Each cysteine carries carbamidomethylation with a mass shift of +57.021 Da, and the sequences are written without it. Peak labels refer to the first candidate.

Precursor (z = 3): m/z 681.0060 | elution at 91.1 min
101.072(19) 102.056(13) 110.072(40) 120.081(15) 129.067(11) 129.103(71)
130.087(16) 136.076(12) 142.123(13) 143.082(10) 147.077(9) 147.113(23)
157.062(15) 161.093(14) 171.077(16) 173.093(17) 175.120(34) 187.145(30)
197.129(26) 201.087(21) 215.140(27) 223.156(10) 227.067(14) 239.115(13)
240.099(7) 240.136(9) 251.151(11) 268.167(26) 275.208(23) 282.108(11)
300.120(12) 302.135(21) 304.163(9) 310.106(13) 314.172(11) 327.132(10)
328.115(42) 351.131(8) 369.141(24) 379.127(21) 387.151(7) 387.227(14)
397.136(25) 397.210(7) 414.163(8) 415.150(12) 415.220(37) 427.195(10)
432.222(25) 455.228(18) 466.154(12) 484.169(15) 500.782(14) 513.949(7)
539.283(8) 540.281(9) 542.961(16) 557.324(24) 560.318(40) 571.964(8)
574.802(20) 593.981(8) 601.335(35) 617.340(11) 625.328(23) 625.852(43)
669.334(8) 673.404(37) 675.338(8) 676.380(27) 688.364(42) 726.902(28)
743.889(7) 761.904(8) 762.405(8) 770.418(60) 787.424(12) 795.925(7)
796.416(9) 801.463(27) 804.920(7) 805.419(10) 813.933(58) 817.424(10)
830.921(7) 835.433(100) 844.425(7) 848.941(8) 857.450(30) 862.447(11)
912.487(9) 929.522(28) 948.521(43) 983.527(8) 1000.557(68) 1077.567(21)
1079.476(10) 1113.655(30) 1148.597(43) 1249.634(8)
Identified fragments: 175.120 [y1], 304.163 [y2], 432.222 [y3], 560.318 [y4], 673.404 [y5], 801.463 [y6], 929.522 [y7], 1000.557 [y8], 500.782 [y8++], 1113.655 [y9], 557.324 [y9++], 625.852 [y10++], 676.380 [y11++], 726.902 [y12++], 770.418 [y13++], 813.933 [y14++], 857.450 [y15++], 227.067 [b2], 328.115 [b3], 415.150 [b4], 912.487 [y7-NH3], 983.527 [y8-NH3], 617.340 [y10-NH3++], 761.904 [y13-NH3++], 804.920 [y14-H2O++], 805.419 [y14-NH3++], 848.941 [y15-NH3++], 310.106 [b3-H2O], 397.136 [b4-H2O], 484.169 [b5-H2O], 300.120 [a3], 387.151 [a4], 675.338 [parent-NH3+++], 223.156 [int(HL-CO)], 239.115 [int(TH)], 251.151 [int(HL)], 427.195 [int(STTH)], 101.072 [Imm-Q], 102.056 [Imm-E], 110.072 [Imm-H], 762.405 [y13-NH3++ isotope]
Shortlist:
  (pyro)-QDTSSSTTHLAQQLKQER	0.99
Modified residues: cyclisation to pyroglutamate on the N-terminus
Explained intensity: 46%
Bond coverage: 16 of 17

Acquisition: The sample comes from Homo sapiens. Sample conditions: material: cell line; strain: IOSE397. Cleavage enzyme: trypsin. Which fragmentation method? HCD.